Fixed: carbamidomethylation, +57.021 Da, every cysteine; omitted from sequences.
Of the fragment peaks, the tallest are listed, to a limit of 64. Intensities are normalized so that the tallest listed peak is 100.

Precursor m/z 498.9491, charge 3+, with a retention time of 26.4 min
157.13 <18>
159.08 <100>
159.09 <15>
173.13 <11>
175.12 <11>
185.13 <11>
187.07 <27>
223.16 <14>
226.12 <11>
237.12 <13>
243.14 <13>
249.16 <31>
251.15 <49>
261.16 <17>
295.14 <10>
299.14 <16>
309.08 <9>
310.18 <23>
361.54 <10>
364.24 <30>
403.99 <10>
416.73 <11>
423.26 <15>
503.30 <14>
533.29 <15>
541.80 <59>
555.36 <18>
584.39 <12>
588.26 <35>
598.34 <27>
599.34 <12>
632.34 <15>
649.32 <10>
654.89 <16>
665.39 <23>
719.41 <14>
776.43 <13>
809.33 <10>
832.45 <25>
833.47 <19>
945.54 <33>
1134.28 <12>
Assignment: DAILHLSLENKNK
ID confidence: 99%
Modifications: none
Theoretical neutral mass: 1493.8202 Da
Share of listed intensity explained: 58%
Cleavages seen: 8 of 12
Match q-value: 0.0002
Order not shown by the fragments: D1-A2, S7-L8, N10-K11, N12-K13
Annotated peaks: 157.13 internal AI-CO, 159.08 a2, 185.13 internal AI, 187.07 b2, 223.16 internal LH-CO, 243.14 internal LE, 251.15 internal LH, 261.16 y2, 364.24 internal ILH, 416.73 y7++, 503.30 y4, 533.29 y9-NH3++, 541.80 y9++, 598.34 y10++, 632.34 y5, 654.89 y11++, 832.45 y7, 945.54 y8

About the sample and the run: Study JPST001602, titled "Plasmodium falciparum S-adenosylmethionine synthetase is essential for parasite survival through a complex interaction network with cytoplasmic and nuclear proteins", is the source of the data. Biotin labelling (50 µM); streptavidin bead enrichment; SP3 tryptic digestion; nanoLC on HSS-T3 C18 with a 40-min gradient; Orbitrap Exploris 480 positive-mode DDA Top10; label-free quantification in MaxQuant; three technical replicates. Conditions of this sample: organism: Plasmodium falciparum; strain: NF54; extract: streptavidin pull-down of biotinylated proteins; method: nanoLC-MS/MS Orbitrap Exploris 480 DDA positive mode. Proteins were cut into peptides with trypsin. Fragmentation method: HCD.